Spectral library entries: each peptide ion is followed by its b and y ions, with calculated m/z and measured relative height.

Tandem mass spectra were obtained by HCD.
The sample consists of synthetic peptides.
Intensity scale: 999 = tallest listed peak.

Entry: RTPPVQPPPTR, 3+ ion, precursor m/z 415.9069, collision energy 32
695.383 | 50 y6
679.389 | 160 b6
567.325 | 999 y5
551.330 | 549 b5
470.272 | 350 y4
452.262 | 30 b4
373.219 | 130 y3
355.209 | 180 b3
284.166 | 120 y5^2
276.167 | 20 y2
258.156 | 220 b2
235.640 | 110 y4^2
226.634 | 110 b4^2
178.108 | 60 b3^2
175.119 | 70 y1

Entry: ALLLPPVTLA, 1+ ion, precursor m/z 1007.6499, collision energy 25
918.602 | 40 b9
805.518 | 70 b8
710.445 | 50 y7
704.471 | 40 b7
597.361 | 999 y6
411.297 | 20 b4
298.213 | 60 b3

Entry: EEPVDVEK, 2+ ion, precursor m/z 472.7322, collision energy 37
815.415 | 30 y7
686.372 | 869 y6
589.319 | 699 y5
490.251 | 999 y4
375.224 | 480 y3
343.690 | 729 y6^2
276.155 | 480 y2
259.092 | 170 b2
147.113 | 619 y1

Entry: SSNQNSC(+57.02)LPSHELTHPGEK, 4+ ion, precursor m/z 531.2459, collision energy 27
853.402 | 60 y15^2
796.380 | 60 y14^2
781.420 | 30 y7
752.864 | 80 y13^2
672.849 | 220 y12^2
668.336 | 60 y6
649.971 | 60 y17^3
616.307 | 629 y11^2
611.956 | 50 y16^3
569.270 | 50 y15^3
567.781 | 40 y10^2
567.289 | 10 y5
531.256 | 999 y14^3
524.265 | 50 y9^2
502.245 | 40 y13^3
448.902 | 30 y12^3
430.230 | 100 y4
417.173 | 10 b4
411.207 | 110 y11^3
215.618 | 30 y4^2
175.071 | 90 b2
147.113 | 30 y1